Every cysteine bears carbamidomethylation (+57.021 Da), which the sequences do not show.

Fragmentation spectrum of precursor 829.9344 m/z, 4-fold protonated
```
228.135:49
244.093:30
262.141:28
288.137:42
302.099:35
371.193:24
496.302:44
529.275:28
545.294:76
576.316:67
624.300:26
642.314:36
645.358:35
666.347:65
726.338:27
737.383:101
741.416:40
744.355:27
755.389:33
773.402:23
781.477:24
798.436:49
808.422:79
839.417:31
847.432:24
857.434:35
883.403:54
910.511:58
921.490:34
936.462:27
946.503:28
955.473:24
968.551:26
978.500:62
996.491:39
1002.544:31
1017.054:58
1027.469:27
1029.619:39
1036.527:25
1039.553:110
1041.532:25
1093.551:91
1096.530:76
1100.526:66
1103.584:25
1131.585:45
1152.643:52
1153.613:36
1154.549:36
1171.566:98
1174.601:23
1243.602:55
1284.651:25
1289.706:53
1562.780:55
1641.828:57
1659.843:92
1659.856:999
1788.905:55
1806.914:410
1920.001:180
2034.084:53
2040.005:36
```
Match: NLTQTGEIADGALLIFPSADHLEETAIAHIR, 99%
Mods: none; Formula: C146H234N40O48; Error: -0.4 ppm; Backbone bonds with an ion: 16 of 30; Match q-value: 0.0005; Taxon: Streptomyces rimosus; Observed mass: 3315.708 Da; Order not shown by the fragments: N1-L2, T3-E7, A9-G11, S18-D20, T25-I27, A28-R31
Assignments:
b2 228.135
internal ADG 244.093
internal GEIA 371.193
y4 496.302
y11^2+ 645.358
b7-H2O 726.338
b7 744.355
y7 781.477
b8-H2O 839.417
b8 857.434
y8 910.511
y18^2+ 1017.054
y9 1039.553
b11 1100.526
y10 1152.643
b12-NH3 1154.549
b12 1171.566
b13 1284.651
y11 1289.706
y14 1562.780
y15-H2O 1641.828
y15 1659.843
y16-H2O 1788.905
y16 1806.914
y17 1920.001

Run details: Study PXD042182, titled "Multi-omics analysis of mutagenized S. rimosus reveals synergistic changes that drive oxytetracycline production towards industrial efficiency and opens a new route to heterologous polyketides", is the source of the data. Derived from Streptomyces rimosus subsp. rimosus. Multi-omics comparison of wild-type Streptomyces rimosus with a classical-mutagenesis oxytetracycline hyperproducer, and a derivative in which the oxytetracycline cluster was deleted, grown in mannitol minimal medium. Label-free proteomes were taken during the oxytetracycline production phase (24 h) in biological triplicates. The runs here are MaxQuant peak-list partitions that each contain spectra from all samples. Sample conditions: material: cells. For digestion, trypsin was used. MS used: Q Exactive HF. These are deconvoluted peaks, so an ion of higher charge, the precursor included, can appear at its 1+ m/z.